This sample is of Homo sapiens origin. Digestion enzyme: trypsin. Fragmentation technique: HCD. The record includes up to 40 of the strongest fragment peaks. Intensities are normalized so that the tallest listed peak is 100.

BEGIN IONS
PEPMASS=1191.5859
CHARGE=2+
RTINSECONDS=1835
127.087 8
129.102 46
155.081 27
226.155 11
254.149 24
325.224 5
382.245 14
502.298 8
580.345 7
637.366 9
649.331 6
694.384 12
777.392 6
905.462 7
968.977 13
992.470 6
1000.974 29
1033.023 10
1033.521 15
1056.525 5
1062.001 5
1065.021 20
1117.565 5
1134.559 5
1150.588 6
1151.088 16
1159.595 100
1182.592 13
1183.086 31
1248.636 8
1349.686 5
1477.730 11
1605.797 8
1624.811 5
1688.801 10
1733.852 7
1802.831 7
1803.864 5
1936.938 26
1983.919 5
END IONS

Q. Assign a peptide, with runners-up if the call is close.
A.
  GPVKPTGGPGGGGTQTQQQM(ox)NQLK	90%

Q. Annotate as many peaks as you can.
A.
ion	m/z
y(4)+	502.30
y(5)+ +M(ox)	649.33
y(6)+ +Q	777.39
y(8)+ +QQ	1033.52
y(9)+ +T	1134.56
y(16)+	1688.80
y(18)+ +GG	1802.83
y(20)++ +PT	1000.97
y(21)++ +K	1065.02
b(2)+ +GP	155.08
b(3)+ +V	254.15
b(4)+ +K	382.25
b(6)+ +PT	580.35
b(7)+ +G	637.37
b(8)+ +G	694.38
b(15)+	1248.64
b(16)+ +T	1349.69
b(17)+ +Q	1477.73
b(18)+ +Q	1605.80
b(19)+ +Q	1733.85
b(22)++ +M(ox)NQ	1062.00
y(1)-H2O+	129.10
y(16)-CH4SO+	1624.81
y(20)-CH4SO+	1936.94
y(20)-NH3+	1983.92
y(20)-CH4SO++	968.98
y(20)-NH3++	992.47
y(21)-CH4SO++	1033.02
a(2)+	127.09
a(3)+	226.16
precursor-CH4SO++	1159.60
precursor-H2O++	1182.59
precursor-NH3++	1183.09
PVK internal	325.22